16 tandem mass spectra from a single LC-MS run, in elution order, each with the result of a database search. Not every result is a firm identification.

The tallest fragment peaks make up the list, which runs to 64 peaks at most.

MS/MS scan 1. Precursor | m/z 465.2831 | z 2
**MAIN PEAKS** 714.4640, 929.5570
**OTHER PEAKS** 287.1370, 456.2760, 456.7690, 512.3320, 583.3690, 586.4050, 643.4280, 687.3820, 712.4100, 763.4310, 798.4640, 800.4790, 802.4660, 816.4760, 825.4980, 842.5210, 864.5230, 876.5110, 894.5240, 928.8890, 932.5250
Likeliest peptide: SQAGARVKI - 90%; else SQAKVQRI - 10%
PTMs: none
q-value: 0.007
Protein: DNA dC->dU-editing enzyme APOBEC-3F (APOBEC3F, Q8IUX4)
Order not fixed by the main ion series: A5-K8
Peaks accounted for, assuming the first: {"b3": 287.14, "p-H2O(2+)": 456.28, "p-NH3(2+)": 456.77, "y5": 586.41, "y6": 643.43, "y7": 714.46, "b8": 798.46, "y8-NH3": 825.50, "y8": 842.52, "p": 929.56}

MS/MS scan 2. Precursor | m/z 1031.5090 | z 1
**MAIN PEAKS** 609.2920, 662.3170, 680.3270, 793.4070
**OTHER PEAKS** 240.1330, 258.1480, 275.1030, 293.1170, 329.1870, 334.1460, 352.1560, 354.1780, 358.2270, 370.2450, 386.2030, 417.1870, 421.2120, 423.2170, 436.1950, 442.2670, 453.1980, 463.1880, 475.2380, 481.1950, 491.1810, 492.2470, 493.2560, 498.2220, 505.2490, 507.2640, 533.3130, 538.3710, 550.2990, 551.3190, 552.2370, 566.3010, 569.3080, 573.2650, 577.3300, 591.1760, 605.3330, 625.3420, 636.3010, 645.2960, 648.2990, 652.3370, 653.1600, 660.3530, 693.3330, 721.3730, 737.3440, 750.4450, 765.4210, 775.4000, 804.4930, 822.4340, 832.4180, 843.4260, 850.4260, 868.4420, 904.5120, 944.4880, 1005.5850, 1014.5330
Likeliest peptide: STYEKALGY - 99%
PTMs: none
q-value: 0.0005
Protein: Regulator of microtubule dynamics protein 1 (RMDN1, Q96DB5)
Order not fixed by the main ion series: none
Peaks accounted for: {"int. EK-H2O": 240.13, "int. EK": 258.15, "int. YE-H2O": 275.10, "int. YE": 293.12, "int. EKA": 329.19, "b3": 352.16, "int. KALG": 370.25, "int. YEK": 421.21, "y4": 423.22, "int. EKAL": 442.27, "a4": 453.20, "b4-H2O": 463.19, "b4": 481.20, "int. YEKA": 492.25, "y5": 551.32, "b5": 609.29, "a6": 652.34, "b6-H2O": 662.32, "b6": 680.33, "a7": 765.42, "b7-H2O": 775.40, "b7": 793.41, "a8": 822.43, "b8-H2O": 832.42, "y7": 843.43, "b8": 850.43, "y8": 944.49}

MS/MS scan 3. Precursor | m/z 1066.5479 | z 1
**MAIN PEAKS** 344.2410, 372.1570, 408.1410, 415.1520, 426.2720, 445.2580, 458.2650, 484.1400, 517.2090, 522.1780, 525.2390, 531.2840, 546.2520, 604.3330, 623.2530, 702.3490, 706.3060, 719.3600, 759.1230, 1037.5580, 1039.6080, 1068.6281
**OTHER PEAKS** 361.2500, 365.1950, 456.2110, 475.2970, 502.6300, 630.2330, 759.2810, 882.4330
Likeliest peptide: ALYDENTKL - 99%
PTMs: none
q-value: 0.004
Protein: Tyrosine-protein kinase JAK1 (JAK1, P23458)
Order not fixed by the main ion series: A1-L2, T7-L9
Peaks accounted for: {"y3": 361.25, "int. YDE": 408.14, "y4-NH3": 458.27, "y4": 475.30, "y5": 604.33, "y6-NH3": 702.35, "b6": 706.31, "y6": 719.36, "y7": 882.43}

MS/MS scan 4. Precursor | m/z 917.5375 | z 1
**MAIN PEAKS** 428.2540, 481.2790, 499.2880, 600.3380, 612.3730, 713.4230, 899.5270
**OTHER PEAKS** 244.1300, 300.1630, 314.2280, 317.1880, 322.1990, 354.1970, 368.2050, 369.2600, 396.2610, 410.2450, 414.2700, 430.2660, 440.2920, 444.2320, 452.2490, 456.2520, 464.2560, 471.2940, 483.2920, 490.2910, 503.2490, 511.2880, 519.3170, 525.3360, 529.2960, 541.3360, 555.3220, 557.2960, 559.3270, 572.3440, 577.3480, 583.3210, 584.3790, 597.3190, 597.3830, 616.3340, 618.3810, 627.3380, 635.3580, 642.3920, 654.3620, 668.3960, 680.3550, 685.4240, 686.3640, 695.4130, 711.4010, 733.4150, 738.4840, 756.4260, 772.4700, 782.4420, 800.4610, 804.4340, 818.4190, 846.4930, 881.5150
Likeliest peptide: ALDKALTSV - 99%
PTMs: none
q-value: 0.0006
Protein: Cullin-2 (CUL2, Q13617)
Order not fixed by the main ion series: none
Peaks accounted for: {"int. DK": 244.13, "b3": 300.16, "b4-H2O": 410.25, "int. KALT": 414.27, "b4": 428.25, "a5": 471.29, "b5-H2O": 481.28, "y5": 490.29, "b5": 499.29, "a6": 584.38, "b6": 612.37, "y6": 618.38, "a7": 685.42, "b7-H2O": 695.41, "b7": 713.42, "y7": 733.42, "a8": 772.47, "b8-H2O": 782.44, "b8": 800.46, "y8": 846.49, "p-H2O": 899.53}

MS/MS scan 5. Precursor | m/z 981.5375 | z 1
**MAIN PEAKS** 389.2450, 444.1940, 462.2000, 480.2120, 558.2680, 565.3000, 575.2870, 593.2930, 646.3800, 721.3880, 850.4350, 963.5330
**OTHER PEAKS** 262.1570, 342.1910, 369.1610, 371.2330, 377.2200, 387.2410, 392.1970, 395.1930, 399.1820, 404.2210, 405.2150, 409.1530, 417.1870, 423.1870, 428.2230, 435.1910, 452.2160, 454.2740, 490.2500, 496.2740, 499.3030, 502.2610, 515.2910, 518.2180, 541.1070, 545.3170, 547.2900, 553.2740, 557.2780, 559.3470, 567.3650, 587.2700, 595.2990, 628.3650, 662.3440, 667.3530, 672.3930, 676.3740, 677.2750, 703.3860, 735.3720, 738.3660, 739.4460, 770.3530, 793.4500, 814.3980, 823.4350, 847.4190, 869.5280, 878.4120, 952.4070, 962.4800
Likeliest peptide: STFSGIKEL - 99%
PTMs: none
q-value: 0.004
Protein: Cohesin subunit SA-2 (STAG2, Q8N3U4)
Order not fixed by the main ion series: S1-T2
Peaks accounted for: {"y3-H2O": 371.23, "y3": 389.25, "a4": 395.19, "int. FSGI": 405.22, "b4": 423.19, "a5": 452.22, "b5-H2O": 462.20, "b5": 480.21, "y5": 559.35, "a6": 565.30, "b6-H2O": 575.29, "b6": 593.29, "y6-H2O": 628.37, "y6": 646.38, "b7-H2O": 703.39, "b7": 721.39, "y7": 793.45, "b8": 850.44}

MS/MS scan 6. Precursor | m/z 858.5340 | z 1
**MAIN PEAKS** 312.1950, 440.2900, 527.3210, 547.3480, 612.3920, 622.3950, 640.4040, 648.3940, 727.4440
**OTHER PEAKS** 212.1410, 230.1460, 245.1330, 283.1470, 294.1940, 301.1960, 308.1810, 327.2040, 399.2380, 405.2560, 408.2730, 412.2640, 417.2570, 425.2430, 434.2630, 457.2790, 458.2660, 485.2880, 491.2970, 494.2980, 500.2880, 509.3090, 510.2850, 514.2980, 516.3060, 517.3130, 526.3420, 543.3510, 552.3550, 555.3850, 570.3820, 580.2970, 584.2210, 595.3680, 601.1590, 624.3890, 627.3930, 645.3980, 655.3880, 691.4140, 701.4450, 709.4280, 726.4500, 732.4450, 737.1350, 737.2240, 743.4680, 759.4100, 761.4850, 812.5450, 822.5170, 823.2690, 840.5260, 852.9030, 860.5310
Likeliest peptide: PLTKSISL - 99%
PTMs: none
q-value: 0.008
Protein: A-kinase anchor protein 13 (AKAP13, Q12802)
Order not fixed by the main ion series: none
Peaks accounted for: {"b3": 312.20, "b4": 440.29, "b5-H2O": 509.31, "b5-NH3": 510.29, "b5": 527.32, "y5": 547.35, "b6-H2O": 622.40, "b6": 640.40, "y6": 648.39, "b7-H2O": 709.43, "b7": 727.44, "y7-H2O": 743.47, "y7": 761.49, "p-H2O": 840.53}

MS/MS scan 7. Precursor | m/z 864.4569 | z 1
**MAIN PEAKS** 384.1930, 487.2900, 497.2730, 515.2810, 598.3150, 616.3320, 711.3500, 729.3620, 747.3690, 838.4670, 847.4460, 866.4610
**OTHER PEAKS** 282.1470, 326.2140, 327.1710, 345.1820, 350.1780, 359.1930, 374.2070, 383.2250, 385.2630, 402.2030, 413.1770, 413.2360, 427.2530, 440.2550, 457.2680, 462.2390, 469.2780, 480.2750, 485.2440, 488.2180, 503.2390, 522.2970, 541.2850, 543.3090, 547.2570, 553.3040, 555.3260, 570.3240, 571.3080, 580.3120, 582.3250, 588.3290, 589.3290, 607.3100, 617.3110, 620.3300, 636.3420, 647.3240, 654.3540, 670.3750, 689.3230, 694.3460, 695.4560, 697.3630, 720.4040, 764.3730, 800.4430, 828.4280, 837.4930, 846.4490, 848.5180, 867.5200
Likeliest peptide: GSISGITMV - 99%
PTMs: none
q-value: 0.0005
Protein: ATP synthase F(0) complex subunit f, mitochondrial (ATP5MF, P56134)
Order not fixed by the main ion series: G1-S2
Peaks accounted for: {"b4-H2O": 327.17, "b4": 345.18, "y3": 350.18, "int. SGIT": 359.19, "a5": 374.21, "b5-H2O": 384.19, "b5": 402.20, "a6": 487.29, "b6-H2O": 497.27, "b6": 515.28, "b7-H2O": 598.32, "y6": 607.31, "b7": 616.33, "y7": 720.40, "b8-H2O": 729.36, "b8": 747.37, "p-H2O": 846.45, "p-NH3": 847.45}

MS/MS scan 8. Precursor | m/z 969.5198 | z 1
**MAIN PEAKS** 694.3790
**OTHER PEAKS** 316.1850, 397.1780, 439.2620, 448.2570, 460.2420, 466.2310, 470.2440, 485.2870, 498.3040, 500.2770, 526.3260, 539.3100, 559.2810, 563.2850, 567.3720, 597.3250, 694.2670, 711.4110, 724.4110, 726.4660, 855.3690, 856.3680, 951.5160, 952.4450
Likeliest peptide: unassigned

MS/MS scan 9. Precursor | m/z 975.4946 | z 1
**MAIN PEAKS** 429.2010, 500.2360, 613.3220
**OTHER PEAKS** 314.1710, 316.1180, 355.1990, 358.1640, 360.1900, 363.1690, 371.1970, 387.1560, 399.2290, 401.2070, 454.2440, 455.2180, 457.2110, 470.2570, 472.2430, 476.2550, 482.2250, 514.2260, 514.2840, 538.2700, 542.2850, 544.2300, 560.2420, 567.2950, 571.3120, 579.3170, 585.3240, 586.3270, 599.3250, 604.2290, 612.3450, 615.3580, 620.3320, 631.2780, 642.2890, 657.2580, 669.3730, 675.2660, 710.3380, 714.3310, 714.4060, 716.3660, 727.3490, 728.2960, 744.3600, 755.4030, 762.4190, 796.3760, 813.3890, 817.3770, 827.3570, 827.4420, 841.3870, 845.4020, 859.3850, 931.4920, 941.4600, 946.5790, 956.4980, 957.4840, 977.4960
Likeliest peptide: FTNHINVM - 90%
PTMs: none
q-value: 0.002
Protein: Interferon alpha/beta receptor 2 (IFNAR2, P48551)
Order not fixed by the main ion series: F1-N3, V7-M8
Peaks accounted for: {"b3": 363.17, "y4": 476.26, "b4-H2O": 482.23, "b4": 500.24, "a5": 585.32, "b5": 613.32, "b6-NH3": 710.34, "b6": 727.35, "p-H2O": 957.48}
Probably co-isolated: EGEIAMLGGV/1 at m/z 975.48, with b3 316.12, b4 429.20, b6 631.28, b7 744.36

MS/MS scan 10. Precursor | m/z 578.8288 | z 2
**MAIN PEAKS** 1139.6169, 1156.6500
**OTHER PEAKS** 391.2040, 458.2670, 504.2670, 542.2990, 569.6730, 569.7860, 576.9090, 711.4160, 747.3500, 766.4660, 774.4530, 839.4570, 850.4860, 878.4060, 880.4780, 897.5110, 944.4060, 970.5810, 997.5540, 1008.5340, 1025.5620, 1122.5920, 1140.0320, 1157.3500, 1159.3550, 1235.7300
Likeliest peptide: WPQKLIMQL - 99%
PTMs: none
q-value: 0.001
Order not fixed by the main ion series: P2-I6
Peaks accounted for: {"y3": 391.20, "b6": 766.47, "b7-NH3": 880.48, "b7": 897.51, "y8": 970.58, "b8-NH3": 1008.53, "b8": 1025.56, "p": 1156.65}

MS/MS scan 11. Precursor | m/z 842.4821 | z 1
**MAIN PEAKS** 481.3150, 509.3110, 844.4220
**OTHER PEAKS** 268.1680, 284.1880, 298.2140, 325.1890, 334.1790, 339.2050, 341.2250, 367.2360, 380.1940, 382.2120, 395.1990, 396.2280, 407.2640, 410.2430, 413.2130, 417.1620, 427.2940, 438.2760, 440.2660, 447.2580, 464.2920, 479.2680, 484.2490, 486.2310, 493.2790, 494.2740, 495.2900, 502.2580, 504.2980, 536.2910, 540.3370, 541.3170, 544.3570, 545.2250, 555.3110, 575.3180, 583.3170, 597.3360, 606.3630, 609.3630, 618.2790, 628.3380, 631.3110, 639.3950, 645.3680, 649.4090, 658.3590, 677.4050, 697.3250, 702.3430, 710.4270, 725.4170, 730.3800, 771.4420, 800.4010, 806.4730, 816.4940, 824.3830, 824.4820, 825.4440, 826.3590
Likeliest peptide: APVAGLPAF - 99%
PTMs: none
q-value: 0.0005
Protein: Transmembrane protein 187 (TMEM187, Q14656)
Order not fixed by the main ion series: P2-V3
Peaks accounted for: {"b3": 268.17, "int. PVAG": 325.19, "y3": 334.18, "b4": 339.21, "int. VAGL": 341.23, "b5": 396.23, "int. PVAGL": 438.28, "y4": 447.26, "a6": 481.32, "b6": 509.31, "y6": 575.32, "b7": 606.36, "a8": 649.41, "b8": 677.41, "y8": 771.44, "p-H2O": 824.48, "p-NH3": 825.44}

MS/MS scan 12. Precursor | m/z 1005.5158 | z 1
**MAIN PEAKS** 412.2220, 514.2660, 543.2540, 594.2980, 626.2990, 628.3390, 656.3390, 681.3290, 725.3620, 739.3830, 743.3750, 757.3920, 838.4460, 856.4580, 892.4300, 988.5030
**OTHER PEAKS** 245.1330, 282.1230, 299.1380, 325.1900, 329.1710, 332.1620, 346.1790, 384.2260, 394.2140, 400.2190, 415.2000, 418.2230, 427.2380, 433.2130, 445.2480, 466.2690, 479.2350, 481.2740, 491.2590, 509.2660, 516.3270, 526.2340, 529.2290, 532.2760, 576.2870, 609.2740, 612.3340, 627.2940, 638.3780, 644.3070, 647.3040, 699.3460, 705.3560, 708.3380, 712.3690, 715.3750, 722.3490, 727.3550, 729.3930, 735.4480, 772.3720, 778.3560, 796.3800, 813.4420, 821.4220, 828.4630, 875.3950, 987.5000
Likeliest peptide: IPNSPFTVM - 99%
PTMs: none
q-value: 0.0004
Protein: Filamin-B (FLNB, O75369)
Order not fixed by the main ion series: P2-N3
Peaks accounted for: {"int. PF": 245.13, "int. PNS": 299.14, "b3": 325.19, "y3-H2O": 332.16, "int. PFT": 346.18, "a4": 384.23, "b4-H2O": 394.21, "b4": 412.22, "int. SPFT": 433.21, "int. PFTV": 445.25, "y4-H2O": 479.24, "a5": 481.27, "b5-H2O": 491.26, "b5": 509.27, "int. PNSPF": 543.25, "y5-H2O": 576.29, "y5": 594.30, "a6": 628.34, "int. PNSPFT": 644.31, "b6": 656.34, "y6": 681.33, "a7": 729.39, "b7-H2O": 739.38, "b7": 757.39, "y7-NH3": 778.36, "a8": 828.46, "b8-H2O": 838.45, "b8": 856.46, "y8-NH3": 875.40, "y8": 892.43, "p-H2O": 987.50, "p-NH3": 988.50}

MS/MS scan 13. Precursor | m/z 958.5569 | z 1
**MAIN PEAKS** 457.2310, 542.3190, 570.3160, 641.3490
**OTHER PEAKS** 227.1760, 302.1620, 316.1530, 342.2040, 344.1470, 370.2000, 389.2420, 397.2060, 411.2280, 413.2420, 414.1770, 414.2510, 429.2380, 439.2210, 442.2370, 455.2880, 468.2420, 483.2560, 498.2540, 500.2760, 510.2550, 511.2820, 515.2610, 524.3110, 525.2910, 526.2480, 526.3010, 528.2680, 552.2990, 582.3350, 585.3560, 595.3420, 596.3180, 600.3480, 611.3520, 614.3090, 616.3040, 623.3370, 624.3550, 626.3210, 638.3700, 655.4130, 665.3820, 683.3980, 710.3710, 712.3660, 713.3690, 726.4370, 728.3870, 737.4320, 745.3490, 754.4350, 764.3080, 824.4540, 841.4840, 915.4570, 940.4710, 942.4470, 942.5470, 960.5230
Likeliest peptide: ILDDIIASV - 99%
PTMs: none
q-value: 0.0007
Protein: Probable JmjC domain-containing histone demethylation protein 2C (JMJD1C, Q15652)
Order not fixed by the main ion series: S8-V9
Peaks accounted for: {"b2": 227.18, "b3": 342.20, "int. LDD": 344.15, "y4": 389.24, "int. DIIA": 413.24, "int. DIIA+i": 414.25, "a4": 429.24, "b4-H2O": 439.22, "b4": 457.23, "a5": 542.32, "b5-H2O": 552.30, "b5": 570.32, "a6": 655.41, "b6-H2O": 665.38, "b6": 683.40, "a7": 726.44, "b7": 754.44}

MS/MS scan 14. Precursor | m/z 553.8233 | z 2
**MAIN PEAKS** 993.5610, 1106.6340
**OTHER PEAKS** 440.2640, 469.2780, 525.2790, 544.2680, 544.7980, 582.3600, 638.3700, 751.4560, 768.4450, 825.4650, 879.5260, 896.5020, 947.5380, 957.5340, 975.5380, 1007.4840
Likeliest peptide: LPAGWILSHL - 99%
PTMs: none
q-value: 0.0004
Protein: Cytochrome c oxidase subunit 8A, mitochondrial (COX8A, P10176)
Order not fixed by the main ion series: S8-H9
Peaks accounted for: {"y4": 469.28, "b5": 525.28, "y5": 582.36, "b6": 638.37, "b7": 751.46, "y6": 768.45, "y7": 825.47, "y8": 896.50, "a9": 947.54, "b9-H2O": 957.53, "b9": 975.54, "y9": 993.56, "p": 1106.63}

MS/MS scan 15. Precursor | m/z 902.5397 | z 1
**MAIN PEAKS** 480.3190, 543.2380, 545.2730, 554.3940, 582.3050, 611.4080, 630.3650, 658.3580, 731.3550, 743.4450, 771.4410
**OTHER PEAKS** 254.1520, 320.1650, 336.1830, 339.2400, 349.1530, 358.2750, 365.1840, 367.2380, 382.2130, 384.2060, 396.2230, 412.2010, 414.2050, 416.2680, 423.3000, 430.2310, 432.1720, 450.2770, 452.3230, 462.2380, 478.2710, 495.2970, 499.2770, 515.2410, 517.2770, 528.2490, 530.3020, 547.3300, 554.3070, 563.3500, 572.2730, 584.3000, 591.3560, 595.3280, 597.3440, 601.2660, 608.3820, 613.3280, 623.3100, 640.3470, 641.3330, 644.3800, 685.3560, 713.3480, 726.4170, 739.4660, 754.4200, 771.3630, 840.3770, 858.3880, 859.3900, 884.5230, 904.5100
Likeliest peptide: YQGPVLLI - 99%
PTMs: none
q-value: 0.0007
Protein: Phosphatidylserine lipase ABHD16A (ABHD16A, O95870)
Order not fixed by the main ion series: P4-V5
Peaks accounted for: {"int. GPV": 254.15, "b3": 349.15, "y3": 358.28, "int. GPVL": 367.24, "int. QGPV": 382.21, "int. PVLL": 423.30, "a5": 517.28, "b5-NH3": 528.25, "b5": 545.27, "y5": 554.39, "y6": 611.41, "a6": 630.37, "b6-H2O": 640.35, "b6-NH3": 641.33, "b6": 658.36, "y7": 739.47, "a7": 743.45, "b7-NH3": 754.42, "b7": 771.44, "p-H2O": 884.52}

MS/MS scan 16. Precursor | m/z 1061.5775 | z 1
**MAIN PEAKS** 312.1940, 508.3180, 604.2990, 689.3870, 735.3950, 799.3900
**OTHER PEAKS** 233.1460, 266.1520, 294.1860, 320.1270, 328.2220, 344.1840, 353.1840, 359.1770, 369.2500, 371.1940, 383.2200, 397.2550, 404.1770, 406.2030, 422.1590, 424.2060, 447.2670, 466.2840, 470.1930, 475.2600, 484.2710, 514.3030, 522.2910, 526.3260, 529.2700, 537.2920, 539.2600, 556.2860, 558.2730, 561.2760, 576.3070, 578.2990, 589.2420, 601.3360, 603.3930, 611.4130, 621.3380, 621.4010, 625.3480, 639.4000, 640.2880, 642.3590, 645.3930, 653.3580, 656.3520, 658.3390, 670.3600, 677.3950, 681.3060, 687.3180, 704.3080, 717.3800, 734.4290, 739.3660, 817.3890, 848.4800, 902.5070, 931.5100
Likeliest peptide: LPSVSWM(+15.99)LL - 90%
PTMs: oxidation on M7
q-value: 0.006
Order not fixed by the main ion series: L1-V4
Peaks accounted for: {"y3-CH4SO": 328.22, "a4": 369.25, "b4": 397.26, "b5-H2O": 466.28, "b5": 484.27, "y4-CH4SO": 514.30, "y4": 578.30, "y5-CH4SO": 601.34, "a6": 642.36, "b6": 670.36, "b7-H2O": 799.39, "b7": 817.39}

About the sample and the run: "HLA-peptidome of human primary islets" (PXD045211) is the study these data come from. Sample: Homo sapiens. Sample details: material: pancreatic islets; clinical group: non-diabetic donor; treatment: none (untreated); extract: HLA class I-bound peptides (W6/32 immunoprecipitation). No digest: the peptides were measured without adding a protease. Spectra from timsTOF SCP.